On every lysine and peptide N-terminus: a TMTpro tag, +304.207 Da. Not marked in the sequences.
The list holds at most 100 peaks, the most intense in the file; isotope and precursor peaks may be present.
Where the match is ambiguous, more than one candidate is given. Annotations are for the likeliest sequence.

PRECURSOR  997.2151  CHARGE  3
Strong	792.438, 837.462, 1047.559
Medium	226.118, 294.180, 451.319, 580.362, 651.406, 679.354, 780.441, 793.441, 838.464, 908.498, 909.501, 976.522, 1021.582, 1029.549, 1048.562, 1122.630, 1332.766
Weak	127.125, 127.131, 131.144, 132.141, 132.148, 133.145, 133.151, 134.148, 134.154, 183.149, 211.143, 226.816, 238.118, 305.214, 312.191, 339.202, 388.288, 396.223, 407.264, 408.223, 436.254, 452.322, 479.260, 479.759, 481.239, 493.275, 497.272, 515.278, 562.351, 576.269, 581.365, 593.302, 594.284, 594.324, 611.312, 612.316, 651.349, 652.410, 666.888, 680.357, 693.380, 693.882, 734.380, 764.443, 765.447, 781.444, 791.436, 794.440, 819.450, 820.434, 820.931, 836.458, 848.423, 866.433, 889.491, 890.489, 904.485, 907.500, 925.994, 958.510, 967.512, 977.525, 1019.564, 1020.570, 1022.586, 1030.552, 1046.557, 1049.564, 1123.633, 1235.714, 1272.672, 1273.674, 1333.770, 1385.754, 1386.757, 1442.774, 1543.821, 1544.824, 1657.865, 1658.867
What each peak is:
mz,ion
792.438,b4
1047.559,b7
837.462,y5
908.498,y6
679.354,b3
793.441,b4+i
1048.562,b7+i
451.319,y1
580.362,y2
1332.766,y10
976.522,b6
1029.549,b7-H2O
294.180,internal PLT-H2O
909.501,y6+i
226.118,internal PQ
838.464,y5+i
1021.582,y7
1122.630,y8
780.441,y4
1333.770,y10+i
133.145,reporter
1272.672,b9
611.312,internal PQLGTN
132.148,reporter
339.202,internal PQL
680.357,b3+i
131.144,reporter
132.141,reporter
134.148,reporter
134.154,reporter
436.254,b1
133.151,reporter
312.191,internal PLT
764.443,a4
1030.552,b7-H2O+i
1019.564,a7
1385.754,b10
1657.865,b13
977.525,b6+i
1658.867,b13+i
1273.674,b9+i
1123.633,y8+i
493.275,b2
1022.586,y7+i
794.440,b4+2i
1049.564,b7+2i
958.510,b6-H2O
127.125,reporter
481.239,internal PSAPQ
1386.757,b10+i
211.143,internal LP
396.223,internal PQLG
183.149,internal LP-CO
127.131,reporter
890.489,y6-H2O
1020.570,a7+i
581.365,y2+i
305.214,cleaved tag
452.322,y1+i
1543.821,b12
594.324,internal PSAPQL
1442.774,b11
612.316,internal PQLGTN+i
820.434,y5-NH3
497.272,internal PQLGT
889.491,b5
1235.714,y9
819.450,y5-H2O
781.444,y4+i
666.888,y10^2
765.447,a4+i
1544.824,b12+i
562.351,y2-H2O
Likeliest peptide: MGWLPSAPQLGTNPLTIAGEAEK
Conf.: very high, 99%
Runners-up: n/a
Precursor mass error: -0.2 ppm; Share of listed intensity explained: 88%; Order not fixed by the main ion series: P8-Q9, E20-A21

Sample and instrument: The enzyme used for digestion was trypsin. The data come from Orbitrap Fusion Lumos.